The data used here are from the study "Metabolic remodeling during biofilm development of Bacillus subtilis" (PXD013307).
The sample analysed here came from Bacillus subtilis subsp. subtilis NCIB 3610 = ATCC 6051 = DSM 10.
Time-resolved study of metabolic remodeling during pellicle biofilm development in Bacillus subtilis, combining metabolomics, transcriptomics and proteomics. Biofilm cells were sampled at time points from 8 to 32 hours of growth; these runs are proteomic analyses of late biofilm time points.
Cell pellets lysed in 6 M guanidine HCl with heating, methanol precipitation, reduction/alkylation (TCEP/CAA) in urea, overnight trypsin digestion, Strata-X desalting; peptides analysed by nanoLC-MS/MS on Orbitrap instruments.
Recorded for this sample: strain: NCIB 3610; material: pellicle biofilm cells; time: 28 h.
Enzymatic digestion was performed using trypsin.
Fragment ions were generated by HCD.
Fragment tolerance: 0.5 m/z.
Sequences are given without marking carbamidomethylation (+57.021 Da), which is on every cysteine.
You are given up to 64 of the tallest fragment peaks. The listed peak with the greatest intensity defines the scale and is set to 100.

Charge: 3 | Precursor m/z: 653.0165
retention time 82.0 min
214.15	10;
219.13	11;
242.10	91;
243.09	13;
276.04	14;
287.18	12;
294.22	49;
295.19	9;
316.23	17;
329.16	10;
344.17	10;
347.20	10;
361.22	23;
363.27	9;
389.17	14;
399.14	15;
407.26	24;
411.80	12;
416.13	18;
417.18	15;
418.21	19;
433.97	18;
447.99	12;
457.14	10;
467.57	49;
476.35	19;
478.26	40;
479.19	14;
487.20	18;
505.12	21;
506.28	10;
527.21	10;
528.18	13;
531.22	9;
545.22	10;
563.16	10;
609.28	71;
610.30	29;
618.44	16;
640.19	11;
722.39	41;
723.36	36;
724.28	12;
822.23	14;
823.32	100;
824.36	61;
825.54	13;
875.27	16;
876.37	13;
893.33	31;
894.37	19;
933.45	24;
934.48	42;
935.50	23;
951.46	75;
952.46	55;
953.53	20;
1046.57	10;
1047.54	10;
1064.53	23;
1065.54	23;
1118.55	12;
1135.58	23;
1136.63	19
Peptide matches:
1. GLAFSSGMAAIQTIMALFK [0.99]
Modified residues: none | Molecular formula: C89H145N21O24S2 | Calculated monoisotopic mass: 1956.0213 Da | Taxon: Bacillus subtilis | Neutral mass: 1956.028 Da | Stretches of unproven order: G1-A3, G7-A9, F18-K19
Labelled peaks:
823.32 y7
242.10 b3
951.46 y8
609.28 y5
824.36 y7 isotope
952.46 y8 isotope
294.22 y2
934.48 y8-NH3
722.39 y6
478.26 y4
893.33 b10
610.30 y5 isotope
407.26 y3
933.45 y8-H2O
1064.53 y9
935.50 y8-NH3 isotope
1135.58 y10
361.22 a4
894.37 b10 isotope
1136.63 y10 isotope
476.35 y8 2+ or b5
618.44 b13 2+
822.23 b9
389.17 b4
479.19 y4 isotope
411.80 b9 2+
1118.55 y10-NH3
545.22 b6-H2O
1047.54 y9-NH3
563.16 b6
214.15 a3
1046.57 y9-H2O